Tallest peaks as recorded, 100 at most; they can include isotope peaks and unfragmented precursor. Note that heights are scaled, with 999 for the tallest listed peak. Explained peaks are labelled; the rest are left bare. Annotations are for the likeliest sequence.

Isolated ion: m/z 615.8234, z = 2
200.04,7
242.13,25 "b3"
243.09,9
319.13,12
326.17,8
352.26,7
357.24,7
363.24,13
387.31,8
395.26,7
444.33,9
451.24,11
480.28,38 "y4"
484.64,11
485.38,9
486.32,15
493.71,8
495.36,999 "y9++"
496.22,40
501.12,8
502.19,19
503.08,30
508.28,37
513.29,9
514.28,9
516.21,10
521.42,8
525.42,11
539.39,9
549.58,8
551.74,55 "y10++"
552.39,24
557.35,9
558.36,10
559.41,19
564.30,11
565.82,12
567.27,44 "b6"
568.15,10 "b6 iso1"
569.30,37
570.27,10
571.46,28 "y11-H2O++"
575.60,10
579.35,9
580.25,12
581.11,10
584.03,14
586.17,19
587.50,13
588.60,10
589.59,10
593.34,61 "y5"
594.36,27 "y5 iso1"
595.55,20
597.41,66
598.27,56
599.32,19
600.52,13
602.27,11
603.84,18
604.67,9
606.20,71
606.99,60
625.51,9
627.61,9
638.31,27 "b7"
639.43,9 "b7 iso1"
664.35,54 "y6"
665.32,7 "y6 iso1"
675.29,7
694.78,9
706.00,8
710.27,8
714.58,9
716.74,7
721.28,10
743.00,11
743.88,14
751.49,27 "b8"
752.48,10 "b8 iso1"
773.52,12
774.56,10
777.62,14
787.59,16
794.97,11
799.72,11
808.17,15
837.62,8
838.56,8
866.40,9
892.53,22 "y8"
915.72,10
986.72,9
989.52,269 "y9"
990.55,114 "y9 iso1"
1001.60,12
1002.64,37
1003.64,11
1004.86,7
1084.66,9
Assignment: AGIPDLALDM[Oxidation]AK
Est. probability: 0.99
Mods: oxidation on M10 | Precursor mass error: -0.3 ppm | Explained intensity: 60% | Bonds covered: 6 of 11 | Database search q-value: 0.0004

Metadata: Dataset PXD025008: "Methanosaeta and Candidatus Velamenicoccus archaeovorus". Differential ultracentrifugation (10 000 S and 100 S), protein extraction, SDS-PAGE with 10 slices per lane, in-gel trypsin digestion, C18 ZipTip cleanup, Easy-nLC II nano-HPLC with LTQ Orbitrap Velos MS/MS. The sample: run type: fraction series; organism: Methanosaeta and Candidatus Velamenicoccus archaeovorus (enrichment culture); material: cells; medium: methanogenic medium with limonene as carbon source; fraction: gel slice 01. The protein sample was treated with trypsin for digestion. Fragmentation: CID; instrument: LTQ Orbitrap Velos. Low-resolution MS/MS; allow 0.5 m/z on fragment masses.